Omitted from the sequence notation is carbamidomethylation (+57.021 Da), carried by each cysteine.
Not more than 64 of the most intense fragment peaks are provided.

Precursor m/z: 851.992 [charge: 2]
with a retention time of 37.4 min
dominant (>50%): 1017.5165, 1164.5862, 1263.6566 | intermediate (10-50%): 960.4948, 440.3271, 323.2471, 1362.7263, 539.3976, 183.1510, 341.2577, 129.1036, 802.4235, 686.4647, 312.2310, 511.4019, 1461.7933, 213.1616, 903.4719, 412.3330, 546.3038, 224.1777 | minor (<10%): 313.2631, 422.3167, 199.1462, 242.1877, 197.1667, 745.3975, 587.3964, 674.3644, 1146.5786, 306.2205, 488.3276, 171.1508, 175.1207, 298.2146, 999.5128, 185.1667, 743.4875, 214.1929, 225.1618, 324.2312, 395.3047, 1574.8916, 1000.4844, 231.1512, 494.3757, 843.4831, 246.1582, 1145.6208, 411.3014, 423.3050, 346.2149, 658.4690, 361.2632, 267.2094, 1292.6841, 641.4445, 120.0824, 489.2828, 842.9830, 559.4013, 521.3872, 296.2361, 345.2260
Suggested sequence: KLVVVFGGTGAQGGSVAR - 0.99
Chemical formula: C75H127N23O22 | Calculated mass: 1701.9526 Da | Matched intensity: 87% | Bonds covered: 16 of 17 | From protein: NmrA-like family domain-containing protein 1 (NMRAL1, Q9HBL8) | Protein positions: 5-22 | Taxon: Homo sapiens | Residues the ladder does not order: G14-S15
Assignments: 120.0824 is imm. F, 171.1508 is int. VV-CO, 175.1207 is y1, 185.1667 is int. LV-CO, 199.1462 is int. VV, 213.1616 is int. LV, 214.1929 is a2, 224.1777 is b2-H2O, 225.1618 is b2-NH3, 242.1877 is b2, 246.1582 is y2, 298.2146 is int. VVV, 312.2310 is int. LVV, 313.2631 is a3, 323.2471 is b3-H2O, 324.2312 is b3-NH3, 341.2577 is b3, 345.2260 is y3, 346.2149 is int. VVF, 411.3014 is int. LVVV, 412.3330 is a4, 422.3167 is b4-H2O, 423.3050 is b4-NH3, 440.3271 is b4, 489.2828 is y5, 511.4019 is a5, 521.3872 is b5-H2O, 539.3976 is b5, 546.3038 is y6, 658.4690 is a6, 674.3644 is y7, 686.4647 is b6, 743.4875 is b7, 745.3975 is y8, 802.4235 is y9, 842.9830 is p-H2O++, 843.4831 is p-NH3++, 903.4719 is y10, 960.4948 is y11, 999.5128 is y12-H2O, 1000.4844 is y12-NH3, 1017.5165 is y12, 1146.5786 is y13-H2O, 1164.5862 is y13, 1263.6566 is y14, 1362.7263 is y15, 1461.7933 is y16, 1574.8916 is y17

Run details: organism=Homo sapiens. Proteolysis was carried out with trypsin. Fragmented using HCD.